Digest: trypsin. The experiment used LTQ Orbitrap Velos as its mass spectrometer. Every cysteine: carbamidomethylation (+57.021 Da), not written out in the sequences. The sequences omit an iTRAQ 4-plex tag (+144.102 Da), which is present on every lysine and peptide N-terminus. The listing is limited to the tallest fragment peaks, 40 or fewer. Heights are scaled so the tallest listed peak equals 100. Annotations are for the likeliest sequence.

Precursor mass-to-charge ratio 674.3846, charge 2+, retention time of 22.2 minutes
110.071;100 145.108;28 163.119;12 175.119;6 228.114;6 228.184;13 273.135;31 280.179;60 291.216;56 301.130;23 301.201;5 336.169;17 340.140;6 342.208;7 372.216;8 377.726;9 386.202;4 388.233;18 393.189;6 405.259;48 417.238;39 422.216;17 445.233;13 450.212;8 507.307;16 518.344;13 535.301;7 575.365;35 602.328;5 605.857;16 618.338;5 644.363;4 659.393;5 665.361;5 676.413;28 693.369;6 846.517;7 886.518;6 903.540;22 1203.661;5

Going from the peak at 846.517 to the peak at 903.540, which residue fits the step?
Observed 57.023, residue mass 57.021, matched to glycine (G).

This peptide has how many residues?
10 residues in total.

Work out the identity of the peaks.
291.216 → y(1)
405.259 → y(2)
518.344 → y(3)
575.365 → y(4)
676.413 → y(5)
846.517 → y(7)
903.540 → y(8)
445.233 → b(2)
388.233 → y(2)-17
659.393 → y(5)-17
886.518 → y(8)-17
417.238 → a(2)
386.202 → int. TGLN
110.071 → H immonium

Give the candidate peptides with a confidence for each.
HYGGLTGLNK
Chance of being right: 0.99
Not ruled out: nothing close